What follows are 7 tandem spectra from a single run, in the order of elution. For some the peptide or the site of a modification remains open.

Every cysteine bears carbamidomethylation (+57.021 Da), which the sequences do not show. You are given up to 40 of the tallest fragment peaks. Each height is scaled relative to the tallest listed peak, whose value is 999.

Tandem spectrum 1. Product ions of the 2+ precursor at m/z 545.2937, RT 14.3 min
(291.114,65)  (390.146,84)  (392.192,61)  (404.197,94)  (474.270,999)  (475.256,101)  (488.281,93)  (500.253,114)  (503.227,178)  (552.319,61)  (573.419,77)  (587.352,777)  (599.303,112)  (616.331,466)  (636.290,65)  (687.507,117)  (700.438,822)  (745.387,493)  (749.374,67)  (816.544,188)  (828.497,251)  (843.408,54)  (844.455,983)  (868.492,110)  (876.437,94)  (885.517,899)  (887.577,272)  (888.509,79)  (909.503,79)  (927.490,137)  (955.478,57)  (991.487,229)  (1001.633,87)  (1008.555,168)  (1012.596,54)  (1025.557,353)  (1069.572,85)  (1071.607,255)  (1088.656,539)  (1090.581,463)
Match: GM[+15.9949]GQILPTTR (prob. 99%)
Theoretical neutral mass: 1088.5648 Da
Mass error: +7.4 ppm
Bond coverage: 5 of 9
Labelled peaks: y4 at 474.270, y5 at 587.352, y6 at 700.438, y7 at 828.497, y8 at 885.517, b4 at 390.146, b5 at 503.227, y8-NH3 at 868.492, b6-CH4SO at 552.319
Further peaks fit a co-eluting peptide: VM[+15.9949]VEQLEAR/2 at m/z 545.78, with y4 at 488.281, y6 at 745.387, y7 at 844.455, y8 at 991.487

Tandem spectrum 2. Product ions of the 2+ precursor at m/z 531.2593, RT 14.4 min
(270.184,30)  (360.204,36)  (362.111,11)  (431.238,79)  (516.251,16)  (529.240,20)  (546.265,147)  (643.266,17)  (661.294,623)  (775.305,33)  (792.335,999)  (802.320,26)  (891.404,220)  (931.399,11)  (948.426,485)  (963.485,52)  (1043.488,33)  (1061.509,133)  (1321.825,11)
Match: LGVMDDAANR (prob. 99%)
Theoretical neutral mass: 1060.4971 Da
Mass error: +6.5 ppm
Bond coverage: 7 of 9
Labelled peaks: y3 at 360.204, y4 at 431.238, y5 at 546.265, y6 at 661.294, y7 at 792.335, y8 at 891.404, y9 at 948.426, b3 at 270.184, b5 at 516.251, y5-NH3 at 529.240, y7-NH3 at 775.305, y9-NH3 at 931.399, p at 1061.509

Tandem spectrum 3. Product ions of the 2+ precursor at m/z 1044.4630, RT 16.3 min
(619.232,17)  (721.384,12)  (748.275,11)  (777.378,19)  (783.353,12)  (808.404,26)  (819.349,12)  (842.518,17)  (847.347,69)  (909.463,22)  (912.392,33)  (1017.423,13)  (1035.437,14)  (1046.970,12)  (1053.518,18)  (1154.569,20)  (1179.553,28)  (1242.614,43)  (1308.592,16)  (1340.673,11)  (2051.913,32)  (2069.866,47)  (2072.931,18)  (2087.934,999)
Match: ACNAAMEVSTGSTSSGSTEIK (prob. 90%)
Theoretical neutral mass: 2086.9147 Da
Mass error: -1.6 ppm
Bond coverage: 8 of 20
Labelled peaks: y7 at 721.384, y8 at 808.404, y9 at 909.463, y11 at 1053.518, y12 at 1154.569, y14 at 1340.673, b6 at 619.232, b7 at 748.275, b8 at 847.347, b10 at 1035.437, b10-H2O at 1017.423, p at 2087.934

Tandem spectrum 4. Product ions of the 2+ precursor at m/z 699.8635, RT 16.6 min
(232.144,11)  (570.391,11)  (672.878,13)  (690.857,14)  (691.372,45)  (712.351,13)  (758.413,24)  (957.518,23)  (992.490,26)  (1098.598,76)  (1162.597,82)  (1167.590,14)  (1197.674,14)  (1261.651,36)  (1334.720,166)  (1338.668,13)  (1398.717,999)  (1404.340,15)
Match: HVGLSM[+15.9949]AGLVADGR (prob. 90%)
Theoretical neutral mass: 1397.7085 Da
Mass error: +2.8 ppm
Bond coverage: 6 of 13
Protein match: Proteasome subunit alpha type-3 (AM587_10014140, W2GAZ9)
Labelled peaks: y2 at 232.144, y8 at 758.413, y10 at 992.490, y12 at 1162.597, y13 at 1261.651, b7 at 712.351, b12 at 1167.590, y12-CH4SO at 1098.598, y13-CH4SO at 1197.674, p-H2O++ at 690.857, p at 1398.717

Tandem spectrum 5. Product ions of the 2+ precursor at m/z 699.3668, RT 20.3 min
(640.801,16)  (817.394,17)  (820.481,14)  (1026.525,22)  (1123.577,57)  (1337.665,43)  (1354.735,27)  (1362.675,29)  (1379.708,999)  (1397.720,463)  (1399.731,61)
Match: none found

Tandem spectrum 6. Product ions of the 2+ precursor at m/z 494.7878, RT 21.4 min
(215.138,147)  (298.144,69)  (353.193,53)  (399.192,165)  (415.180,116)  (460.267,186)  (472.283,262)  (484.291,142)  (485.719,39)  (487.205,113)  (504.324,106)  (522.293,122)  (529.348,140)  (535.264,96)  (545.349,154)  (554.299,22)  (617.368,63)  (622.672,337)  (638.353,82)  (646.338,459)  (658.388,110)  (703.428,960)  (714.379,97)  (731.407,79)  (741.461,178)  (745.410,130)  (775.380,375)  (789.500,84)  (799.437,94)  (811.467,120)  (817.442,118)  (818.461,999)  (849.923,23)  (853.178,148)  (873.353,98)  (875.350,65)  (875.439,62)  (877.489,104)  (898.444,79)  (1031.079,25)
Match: no confident match

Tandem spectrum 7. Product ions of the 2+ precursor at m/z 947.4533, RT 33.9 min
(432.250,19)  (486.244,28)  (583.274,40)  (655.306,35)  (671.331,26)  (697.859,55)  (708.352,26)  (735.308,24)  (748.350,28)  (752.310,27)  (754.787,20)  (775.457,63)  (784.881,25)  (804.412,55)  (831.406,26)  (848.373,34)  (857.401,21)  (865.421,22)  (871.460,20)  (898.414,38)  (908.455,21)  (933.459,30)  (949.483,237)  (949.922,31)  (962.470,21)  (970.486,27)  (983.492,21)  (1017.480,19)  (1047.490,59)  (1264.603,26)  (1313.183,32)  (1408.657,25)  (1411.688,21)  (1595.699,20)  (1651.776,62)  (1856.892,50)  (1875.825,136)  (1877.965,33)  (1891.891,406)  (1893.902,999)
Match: EIGWFDVNEPM[+15.9949]QLGSR (prob. 70%)
Labelled peaks: y4 at 432.250, y7 at 804.412, y8 at 933.459, y9 at 1047.490, y12 at 1408.657, y14 at 1651.776, b4 at 486.244, b6 at 748.350, p at 1893.902

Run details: The sample originates from Phytophthora nicotianae. Experimental condition: material: zoospore flagella membrane fraction; time: zoospore stage; medium: V8 liquid medium, then 2% water agar for 7 days, zoospores released in water; extract: membrane-enriched (Mem-PER), SDS-PAGE gel band in-gel tryptic digest. Protein cleavage by trypsin. Data were collected on timsTOF Pro.